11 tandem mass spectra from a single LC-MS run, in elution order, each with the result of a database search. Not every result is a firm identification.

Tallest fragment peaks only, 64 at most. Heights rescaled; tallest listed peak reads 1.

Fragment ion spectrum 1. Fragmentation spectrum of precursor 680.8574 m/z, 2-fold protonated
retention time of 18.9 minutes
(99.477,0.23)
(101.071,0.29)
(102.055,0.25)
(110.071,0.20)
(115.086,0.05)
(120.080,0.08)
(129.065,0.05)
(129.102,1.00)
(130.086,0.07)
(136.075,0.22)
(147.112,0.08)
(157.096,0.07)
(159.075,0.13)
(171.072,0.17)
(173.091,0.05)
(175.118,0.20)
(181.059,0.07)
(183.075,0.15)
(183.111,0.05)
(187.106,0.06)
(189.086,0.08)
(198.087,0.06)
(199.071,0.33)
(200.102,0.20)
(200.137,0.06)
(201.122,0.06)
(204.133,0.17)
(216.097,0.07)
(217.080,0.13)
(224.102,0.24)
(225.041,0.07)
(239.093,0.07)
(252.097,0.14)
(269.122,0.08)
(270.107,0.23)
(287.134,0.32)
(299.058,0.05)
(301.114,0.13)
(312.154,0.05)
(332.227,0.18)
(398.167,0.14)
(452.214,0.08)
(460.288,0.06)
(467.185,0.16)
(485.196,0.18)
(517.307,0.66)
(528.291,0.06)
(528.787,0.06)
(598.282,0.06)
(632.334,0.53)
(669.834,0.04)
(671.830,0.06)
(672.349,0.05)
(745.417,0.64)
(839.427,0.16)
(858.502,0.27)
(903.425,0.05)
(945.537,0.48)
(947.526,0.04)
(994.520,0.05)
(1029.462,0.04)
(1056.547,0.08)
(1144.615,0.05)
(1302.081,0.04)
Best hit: ESAQSIIDGGAK[Carbamidomethyl]K, probability 0.75; something unlisted, probability 0.25
Assignments: 101.071 [Imm-Q], 102.055 [a1], 129.065 [internal-GA], 129.102 [y1-18], 130.086 [y1-17], 147.112 [y1], 159.075 [internal-SA], 183.111 [internal-SI-18], 189.086 [a2], 198.087 [internal-QS-18], 199.071 [b2-18], 200.102 [internal-AQ], 201.122 [internal-SI], 216.097 [internal-QS], 217.080 [b2], 269.122 [internal-SAQ-18], 270.107 [b3-18], 287.134 [internal-SAQ], 301.114 [internal-DGGA], 332.227 [y2], 398.167 [b4-18], 460.288 [y4], 485.196 [b5-18], 517.307 [y5], 528.291 [y10-18^2], 528.787 [y10-17^2], 598.282 [b6-18], 632.334 [y6], 672.349 [precursor-17^2], 745.417 [y7], 858.502 [y8], 945.537 [y9], 1144.615 [y11]

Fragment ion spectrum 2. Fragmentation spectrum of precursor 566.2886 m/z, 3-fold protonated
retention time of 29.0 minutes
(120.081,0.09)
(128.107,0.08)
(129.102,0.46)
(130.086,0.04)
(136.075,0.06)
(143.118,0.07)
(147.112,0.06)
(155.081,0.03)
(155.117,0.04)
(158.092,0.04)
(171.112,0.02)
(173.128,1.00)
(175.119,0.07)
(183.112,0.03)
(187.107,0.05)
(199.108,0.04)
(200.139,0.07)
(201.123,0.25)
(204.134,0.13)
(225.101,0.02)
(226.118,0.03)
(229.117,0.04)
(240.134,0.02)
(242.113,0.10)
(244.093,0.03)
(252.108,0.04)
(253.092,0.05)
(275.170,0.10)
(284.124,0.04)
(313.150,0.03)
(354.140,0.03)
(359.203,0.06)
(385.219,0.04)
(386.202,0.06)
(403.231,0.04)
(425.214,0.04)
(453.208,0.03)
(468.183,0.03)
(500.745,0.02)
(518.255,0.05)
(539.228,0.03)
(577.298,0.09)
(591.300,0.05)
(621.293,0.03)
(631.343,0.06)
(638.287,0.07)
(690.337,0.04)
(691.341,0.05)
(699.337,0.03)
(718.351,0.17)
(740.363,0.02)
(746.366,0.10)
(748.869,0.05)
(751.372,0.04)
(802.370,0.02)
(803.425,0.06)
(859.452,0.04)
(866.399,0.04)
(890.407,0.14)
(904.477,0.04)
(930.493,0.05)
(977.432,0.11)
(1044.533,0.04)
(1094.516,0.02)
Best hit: no confident match

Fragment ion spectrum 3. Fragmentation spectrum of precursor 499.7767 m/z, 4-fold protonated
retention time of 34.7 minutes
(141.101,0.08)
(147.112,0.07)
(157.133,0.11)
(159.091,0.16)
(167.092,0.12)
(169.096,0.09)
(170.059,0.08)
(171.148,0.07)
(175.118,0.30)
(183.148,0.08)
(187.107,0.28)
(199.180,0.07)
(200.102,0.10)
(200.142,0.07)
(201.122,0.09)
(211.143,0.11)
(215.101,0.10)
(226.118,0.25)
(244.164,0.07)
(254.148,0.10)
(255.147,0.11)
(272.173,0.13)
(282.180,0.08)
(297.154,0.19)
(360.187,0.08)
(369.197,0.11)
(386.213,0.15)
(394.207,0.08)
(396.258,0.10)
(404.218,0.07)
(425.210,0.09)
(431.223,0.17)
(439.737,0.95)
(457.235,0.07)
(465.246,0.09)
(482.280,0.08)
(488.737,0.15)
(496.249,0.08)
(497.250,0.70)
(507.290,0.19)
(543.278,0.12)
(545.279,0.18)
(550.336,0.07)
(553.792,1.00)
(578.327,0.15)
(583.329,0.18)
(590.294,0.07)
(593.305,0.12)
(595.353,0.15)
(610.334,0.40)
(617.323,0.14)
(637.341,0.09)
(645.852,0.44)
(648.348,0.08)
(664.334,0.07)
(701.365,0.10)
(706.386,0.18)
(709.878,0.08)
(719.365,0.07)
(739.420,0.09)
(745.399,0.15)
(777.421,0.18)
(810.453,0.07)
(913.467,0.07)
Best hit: LPAPQAQAIIDAAH[Carbamidomethyl]RPNR, probability 0.70; something unlisted, probability 0.30
Assignments: 141.101 [internal-PA-28], 169.096 [internal-PA], 175.118 [y1], 183.148 [a2], 200.102 [internal-QA], 211.143 [b2], 226.118 [internal-PQ], 282.180 [b3], 297.154 [internal-APQ], 360.187 [y5-17^2], 386.213 [y3], 394.207 [internal-PAPQ], 404.218 [y6^2], 425.210 [internal-PQAQ], 431.223 [y7-17^2], 439.737 [y7^2], 465.246 [internal-PAPQA], 488.737 [y8-17^2], 496.249 [internal-PQAQA], 497.250 [y8^2], 507.290 [b5], 545.279 [y9-17^2], 550.336 [a6], 553.792 [y9^2], 578.327 [b6], 593.305 [internal-PAPQAQ], 610.334 [y10^2], 637.341 [y11-17^2], 645.852 [y11^2], 701.365 [y12-17^2], 706.386 [b7], 709.878 [y12^2], 719.365 [y5-17], 745.399 [y13^2], 777.421 [b8]

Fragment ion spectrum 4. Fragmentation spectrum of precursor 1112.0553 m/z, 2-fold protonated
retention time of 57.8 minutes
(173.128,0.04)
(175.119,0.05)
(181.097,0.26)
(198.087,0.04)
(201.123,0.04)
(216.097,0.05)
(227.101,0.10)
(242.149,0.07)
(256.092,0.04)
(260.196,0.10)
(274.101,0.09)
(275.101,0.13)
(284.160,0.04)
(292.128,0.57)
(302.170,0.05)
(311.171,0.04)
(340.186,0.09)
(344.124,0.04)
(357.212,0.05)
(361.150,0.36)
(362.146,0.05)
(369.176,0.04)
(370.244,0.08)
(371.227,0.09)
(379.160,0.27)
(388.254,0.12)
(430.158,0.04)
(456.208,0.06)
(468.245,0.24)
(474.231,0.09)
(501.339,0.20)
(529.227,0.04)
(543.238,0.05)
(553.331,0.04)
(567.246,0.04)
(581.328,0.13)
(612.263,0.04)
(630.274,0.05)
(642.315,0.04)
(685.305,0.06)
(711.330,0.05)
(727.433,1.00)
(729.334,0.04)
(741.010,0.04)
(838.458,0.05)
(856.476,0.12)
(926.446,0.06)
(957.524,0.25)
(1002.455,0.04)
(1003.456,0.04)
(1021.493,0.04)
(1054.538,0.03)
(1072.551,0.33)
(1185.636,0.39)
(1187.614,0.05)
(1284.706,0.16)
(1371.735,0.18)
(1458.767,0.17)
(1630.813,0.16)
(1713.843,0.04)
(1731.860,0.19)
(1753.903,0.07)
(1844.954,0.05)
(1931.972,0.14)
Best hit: YQSLTD[Carbamidomethyl]SSVLDTEPELQIK, probability 0.90
Error: +0.3 ppm
Protein: Heat shock protein 90 (Q5DK78)
Protein's organism: Phaeodactylum tricornutum
Assignments: 173.128 [internal-SL-28], 198.087 [internal-QS-18], 201.123 [internal-SL], 216.097 [internal-QS], 227.101 [internal-EP], 242.149 [internal-LQ], 256.092 [internal-TD[Carbamidomethyl]-18], 260.196 [y2], 274.101 [internal-TD[Carbamidomethyl]], 275.101 [b2-17], 284.160 [internal-SLT-18], 292.128 [b2], 302.170 [internal-SLT], 340.186 [internal-PEL], 361.150 [b3-18], 370.244 [y3-18], 371.227 [y3-17], 379.160 [b3], 388.254 [y3], 468.245 [internal-PELQ], 474.231 [b4-18], 501.339 [y4], 581.328 [internal-PELQI], 727.433 [y6], 838.458 [y7-18], 856.476 [y7], 957.524 [y8], 1054.538 [y9-18], 1072.551 [y9], 1185.636 [y10], 1284.706 [y11], 1371.735 [y12], 1458.767 [y13], 1630.813 [y14], 1713.843 [y15-18], 1731.860 [y15], 1844.954 [y16], 1931.972 [y17]

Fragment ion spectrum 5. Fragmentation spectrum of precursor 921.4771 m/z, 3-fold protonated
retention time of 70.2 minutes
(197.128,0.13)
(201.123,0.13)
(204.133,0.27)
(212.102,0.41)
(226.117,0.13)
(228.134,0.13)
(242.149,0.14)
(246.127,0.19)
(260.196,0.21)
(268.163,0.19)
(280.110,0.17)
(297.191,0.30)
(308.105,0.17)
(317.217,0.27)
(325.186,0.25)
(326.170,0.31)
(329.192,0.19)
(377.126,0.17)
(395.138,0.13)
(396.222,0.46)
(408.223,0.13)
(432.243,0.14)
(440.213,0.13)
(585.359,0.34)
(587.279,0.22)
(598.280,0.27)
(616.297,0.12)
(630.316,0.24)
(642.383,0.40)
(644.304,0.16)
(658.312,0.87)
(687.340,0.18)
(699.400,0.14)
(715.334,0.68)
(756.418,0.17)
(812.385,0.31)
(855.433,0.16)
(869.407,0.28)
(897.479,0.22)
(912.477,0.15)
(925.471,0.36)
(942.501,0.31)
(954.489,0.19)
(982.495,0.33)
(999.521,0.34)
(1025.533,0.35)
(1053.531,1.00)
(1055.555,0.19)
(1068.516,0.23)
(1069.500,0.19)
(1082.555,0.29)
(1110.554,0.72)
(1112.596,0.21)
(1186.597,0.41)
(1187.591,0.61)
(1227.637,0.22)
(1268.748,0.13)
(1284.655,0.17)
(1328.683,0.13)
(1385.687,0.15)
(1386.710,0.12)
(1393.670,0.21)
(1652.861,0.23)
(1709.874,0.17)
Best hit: RDESVAPGLQPGGLTGDLGWNPLD[Carbamidomethyl]IK, probability 0.50; RDESVAPGLQPGGLTGDLGWNPLDIK[Carbamidomethyl], probability 0.20; something unlisted, probability 0.30
Same sequence; the site is what is uncertain.
Assignments, taking the likeliest candidate: 212.102 [internal-PGG], 226.117 [internal-APG], 228.134 [internal-GGL], 260.196 [y2], 268.163 [internal-VAP], 325.186 [internal-NPL], 396.222 [internal-PGLQ], 432.243 [y3], 587.279 [b5], 630.316 [a6], 642.383 [y5], 658.312 [b6], 756.418 [y6], 812.385 [b8], 855.433 [y16^2], 897.479 [a9], 925.471 [b9], 942.501 [y7], 982.495 [y8-17], 999.521 [y8], 1025.533 [a10], 1053.531 [b10], 1112.596 [y9], 1227.637 [y10], 1284.655 [y11], 1385.687 [y12], 1709.874 [y16]

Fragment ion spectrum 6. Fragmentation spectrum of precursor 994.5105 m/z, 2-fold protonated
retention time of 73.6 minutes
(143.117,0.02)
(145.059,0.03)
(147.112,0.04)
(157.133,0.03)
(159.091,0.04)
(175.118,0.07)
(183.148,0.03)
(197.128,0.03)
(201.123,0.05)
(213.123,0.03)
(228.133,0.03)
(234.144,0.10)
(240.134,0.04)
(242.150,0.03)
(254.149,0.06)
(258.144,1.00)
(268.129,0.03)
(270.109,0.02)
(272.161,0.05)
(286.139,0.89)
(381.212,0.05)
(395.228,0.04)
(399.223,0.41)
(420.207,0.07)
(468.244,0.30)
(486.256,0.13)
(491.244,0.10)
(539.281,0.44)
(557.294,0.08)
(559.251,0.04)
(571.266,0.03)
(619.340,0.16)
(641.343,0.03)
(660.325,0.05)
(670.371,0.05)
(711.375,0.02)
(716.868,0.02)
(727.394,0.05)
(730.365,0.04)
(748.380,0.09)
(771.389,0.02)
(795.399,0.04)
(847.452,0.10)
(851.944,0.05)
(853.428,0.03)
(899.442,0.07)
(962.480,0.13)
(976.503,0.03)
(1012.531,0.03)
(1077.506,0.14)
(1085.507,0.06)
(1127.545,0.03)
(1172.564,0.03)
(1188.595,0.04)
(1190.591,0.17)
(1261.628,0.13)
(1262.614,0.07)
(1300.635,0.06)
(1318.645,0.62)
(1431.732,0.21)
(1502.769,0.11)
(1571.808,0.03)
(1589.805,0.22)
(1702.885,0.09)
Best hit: [Carbamidomethyl]-DILSAIGALDDVEKAGESK, probability 0.65; D[Carbamidomethyl]ILSAIGALDDVEKAGESK, probability 0.10; something unlisted, probability 0.25
Same sequence; the site is what is uncertain.
Assignments, taking the likeliest candidate: 145.059 [a1], 147.112 [y1], 201.123 [internal-LS], 234.144 [y2], 242.150 [internal-AIG], 254.149 [internal-LSA-18], 258.144 [a2], 268.129 [b2-18], 272.161 [internal-LSA], 286.139 [b2], 381.212 [b3-18], 399.223 [b3], 420.207 [y4], 468.244 [b4-18], 486.256 [b4], 491.244 [y5], 539.281 [b5-18], 557.294 [b5], 619.340 [y6], 670.371 [b6], 727.394 [b7], 730.365 [y7-18], 748.380 [y7], 795.399 [y16^2], 847.452 [y8], 851.944 [y17^2], 962.480 [y9], 1077.506 [y10], 1172.564 [y11-18], 1190.591 [y11], 1261.628 [y12], 1300.635 [y13-18], 1318.645 [y13], 1431.732 [y14], 1502.769 [y15], 1571.808 [y16-18], 1589.805 [y16], 1702.885 [y17]

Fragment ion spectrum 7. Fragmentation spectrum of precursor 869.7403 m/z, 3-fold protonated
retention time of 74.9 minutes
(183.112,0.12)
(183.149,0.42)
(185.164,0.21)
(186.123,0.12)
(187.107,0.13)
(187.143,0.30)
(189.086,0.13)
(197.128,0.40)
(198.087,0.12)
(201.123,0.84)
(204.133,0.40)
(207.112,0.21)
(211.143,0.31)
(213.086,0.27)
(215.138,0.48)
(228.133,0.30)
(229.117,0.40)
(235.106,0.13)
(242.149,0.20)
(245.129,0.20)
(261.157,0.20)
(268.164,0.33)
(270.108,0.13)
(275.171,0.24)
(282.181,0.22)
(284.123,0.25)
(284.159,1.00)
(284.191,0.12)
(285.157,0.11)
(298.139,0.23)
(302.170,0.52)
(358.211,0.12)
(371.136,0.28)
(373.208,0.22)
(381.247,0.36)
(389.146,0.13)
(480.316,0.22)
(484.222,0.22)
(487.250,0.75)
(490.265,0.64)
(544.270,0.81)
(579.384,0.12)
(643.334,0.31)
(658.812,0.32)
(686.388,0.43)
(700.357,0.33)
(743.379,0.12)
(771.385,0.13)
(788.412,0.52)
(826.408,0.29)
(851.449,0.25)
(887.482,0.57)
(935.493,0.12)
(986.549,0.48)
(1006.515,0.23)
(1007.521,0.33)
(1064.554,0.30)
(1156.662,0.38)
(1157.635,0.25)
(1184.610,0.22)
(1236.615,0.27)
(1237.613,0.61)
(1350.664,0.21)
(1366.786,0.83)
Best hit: DISFESLSGM[Oxidation]NPVEQWAGVPD[Carbamidomethyl]AGK, probability 0.30; DISFESLSGMNPVEQW[Oxidation]AGVPD[Carbamidomethyl]AGK, probability 0.05; something unlisted, probability 0.65
Same sequence; the site is what is uncertain.
Assignments, taking the likeliest candidate: 186.123 [y2-18], 187.107 [y2-17], 201.123 [a2], 204.133 [y2], 229.117 [b2], 275.171 [y3], 298.139 [b3-18], 544.270 [y5], 643.334 [y6], 700.357 [y7], 771.385 [y8]

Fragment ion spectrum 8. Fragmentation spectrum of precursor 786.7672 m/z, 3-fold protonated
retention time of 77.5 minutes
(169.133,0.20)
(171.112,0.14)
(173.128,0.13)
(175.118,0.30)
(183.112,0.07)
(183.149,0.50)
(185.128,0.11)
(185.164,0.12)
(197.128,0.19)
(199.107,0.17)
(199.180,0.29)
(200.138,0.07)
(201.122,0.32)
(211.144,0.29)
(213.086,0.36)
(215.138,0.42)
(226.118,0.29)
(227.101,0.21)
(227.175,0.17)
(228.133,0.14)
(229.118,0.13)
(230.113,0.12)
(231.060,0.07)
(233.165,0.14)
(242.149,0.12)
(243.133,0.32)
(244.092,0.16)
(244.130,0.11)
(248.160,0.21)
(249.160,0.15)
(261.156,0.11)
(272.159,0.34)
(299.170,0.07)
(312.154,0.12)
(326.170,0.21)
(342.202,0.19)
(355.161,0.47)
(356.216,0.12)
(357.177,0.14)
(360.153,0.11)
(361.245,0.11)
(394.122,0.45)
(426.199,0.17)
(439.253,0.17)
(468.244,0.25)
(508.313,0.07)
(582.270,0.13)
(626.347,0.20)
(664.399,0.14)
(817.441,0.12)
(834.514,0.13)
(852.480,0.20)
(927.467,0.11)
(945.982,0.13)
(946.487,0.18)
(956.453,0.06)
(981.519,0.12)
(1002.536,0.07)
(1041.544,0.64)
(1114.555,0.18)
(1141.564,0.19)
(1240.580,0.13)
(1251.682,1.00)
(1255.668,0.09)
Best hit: LLDAGVAPQEIPLPH[Oxidation]EFLINR, probability 0.35; something unlisted, probability 0.65
Assignments: 175.118 [y1], 199.180 [a2], 227.175 [b2], 228.133 [internal-AGV], 244.092 [internal-DAG], 299.170 [internal-AGVA], 342.202 [b3], 355.161 [internal-PQE], 357.177 [internal-LDAG], 426.199 [internal-APQE], 468.244 [internal-PQEI], 626.347 [y10^2], 927.467 [y7-17], 1041.544 [y8], 1251.682 [y10]

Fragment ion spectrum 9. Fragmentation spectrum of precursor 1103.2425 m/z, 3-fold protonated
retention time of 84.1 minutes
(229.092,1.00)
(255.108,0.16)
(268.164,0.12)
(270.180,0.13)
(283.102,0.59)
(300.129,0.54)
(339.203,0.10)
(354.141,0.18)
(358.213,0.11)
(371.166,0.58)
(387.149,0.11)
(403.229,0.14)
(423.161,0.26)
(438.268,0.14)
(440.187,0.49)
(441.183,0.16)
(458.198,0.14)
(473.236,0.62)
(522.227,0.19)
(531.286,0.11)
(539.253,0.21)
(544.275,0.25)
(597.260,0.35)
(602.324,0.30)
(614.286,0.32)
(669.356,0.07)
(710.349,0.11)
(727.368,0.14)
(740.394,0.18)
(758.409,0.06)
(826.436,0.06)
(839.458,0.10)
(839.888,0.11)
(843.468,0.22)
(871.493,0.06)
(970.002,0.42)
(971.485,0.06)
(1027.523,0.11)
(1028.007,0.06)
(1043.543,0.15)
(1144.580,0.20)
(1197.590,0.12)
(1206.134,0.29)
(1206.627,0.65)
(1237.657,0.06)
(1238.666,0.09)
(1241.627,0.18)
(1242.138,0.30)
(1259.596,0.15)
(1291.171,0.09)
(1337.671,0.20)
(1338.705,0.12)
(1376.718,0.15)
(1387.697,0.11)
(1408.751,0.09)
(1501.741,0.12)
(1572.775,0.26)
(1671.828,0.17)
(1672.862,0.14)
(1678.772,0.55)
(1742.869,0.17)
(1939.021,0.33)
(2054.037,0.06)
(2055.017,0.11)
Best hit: [Carbamidomethyl]-NGAASVGLVAPLFDPVAVANKDWDQIAQNAAK, probability 0.70; something unlisted, probability 0.30
Assignments: 229.092 [b2], 268.164 [internal-VAP], 270.180 [internal-VGL], 283.102 [b3-17], 300.129 [b3], 354.141 [b4-17], 358.213 [y7^2], 371.166 [b4], 403.229 [y4], 438.268 [internal-PVAVA], 440.187 [b5-18], 458.198 [b5], 473.236 [internal-PLFD], 531.286 [y5], 539.253 [b6-18], 597.260 [b7-17], 602.324 [y6], 614.286 [b7], 669.356 [internal-PLFDPV], 710.349 [b8-17], 727.368 [b8], 826.436 [b9], 843.468 [y8], 970.002 [y18^2], 1027.523 [y19^2], 1144.580 [y10], 1197.590 [y22-17^2], 1206.134 [y22^2], 1206.627 [y22^2 13C], 1237.657 [b13-17], 1238.666 [b13-17 13C], 1241.627 [y23^2], 1242.138 [y23^2 13C], 1259.596 [y11], 1291.171 [y24^2], 1338.705 [y25-18^2], 1387.697 [y12], 1501.741 [y13], 1572.775 [y14], 1671.828 [y15], 1742.869 [y16], 1939.021 [y18], 2054.037 [y19]

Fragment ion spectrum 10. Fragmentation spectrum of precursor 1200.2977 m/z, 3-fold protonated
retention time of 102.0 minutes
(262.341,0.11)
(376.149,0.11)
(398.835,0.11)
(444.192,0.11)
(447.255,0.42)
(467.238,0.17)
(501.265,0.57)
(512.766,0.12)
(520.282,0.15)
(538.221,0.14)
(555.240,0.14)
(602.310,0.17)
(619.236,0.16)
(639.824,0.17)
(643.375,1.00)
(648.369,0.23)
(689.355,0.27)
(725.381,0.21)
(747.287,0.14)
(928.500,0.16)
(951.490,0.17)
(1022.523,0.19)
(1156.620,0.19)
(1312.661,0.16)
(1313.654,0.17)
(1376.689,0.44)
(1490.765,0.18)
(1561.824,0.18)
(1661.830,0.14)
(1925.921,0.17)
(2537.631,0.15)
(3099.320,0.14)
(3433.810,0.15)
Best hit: QPQNSPLSVAQQVALIYTGINGYLDD[Carbamidomethyl]LPVSNVK, probability 0.35; something unlisted, probability 0.65
Assignments: 447.255 [y4], 538.221 [b5-17], 643.375 [y6], 928.500 [y8], 951.490 [b9], 1022.523 [b10], 1156.620 [y10], 1376.689 [y12], 1490.765 [y13], 1561.824 [b15]

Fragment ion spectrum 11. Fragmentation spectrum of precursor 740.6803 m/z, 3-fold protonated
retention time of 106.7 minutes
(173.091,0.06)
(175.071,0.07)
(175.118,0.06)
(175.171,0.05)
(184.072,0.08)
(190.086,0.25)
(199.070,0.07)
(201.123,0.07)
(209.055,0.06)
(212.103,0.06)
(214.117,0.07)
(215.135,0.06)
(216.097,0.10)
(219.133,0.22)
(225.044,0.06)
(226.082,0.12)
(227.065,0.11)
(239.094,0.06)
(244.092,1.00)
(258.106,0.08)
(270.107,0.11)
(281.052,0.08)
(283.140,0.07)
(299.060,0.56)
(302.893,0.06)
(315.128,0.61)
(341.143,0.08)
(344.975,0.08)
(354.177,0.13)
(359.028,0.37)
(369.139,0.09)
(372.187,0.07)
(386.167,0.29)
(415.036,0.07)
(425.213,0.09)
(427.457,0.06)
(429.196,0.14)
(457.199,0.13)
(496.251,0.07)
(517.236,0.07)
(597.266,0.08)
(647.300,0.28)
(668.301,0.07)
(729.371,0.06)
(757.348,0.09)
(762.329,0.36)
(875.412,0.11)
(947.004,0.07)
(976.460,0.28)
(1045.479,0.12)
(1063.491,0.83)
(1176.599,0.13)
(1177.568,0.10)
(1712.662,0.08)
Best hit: no peptide assigned

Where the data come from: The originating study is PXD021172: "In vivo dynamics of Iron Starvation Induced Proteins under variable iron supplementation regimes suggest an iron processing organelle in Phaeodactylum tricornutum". Organism of origin: Phaeodactylum tricornutum. Experimental condition: material: cells. The protein sample was treated with trypsin for digestion. What were the spectra measured on? Q Exactive Plus.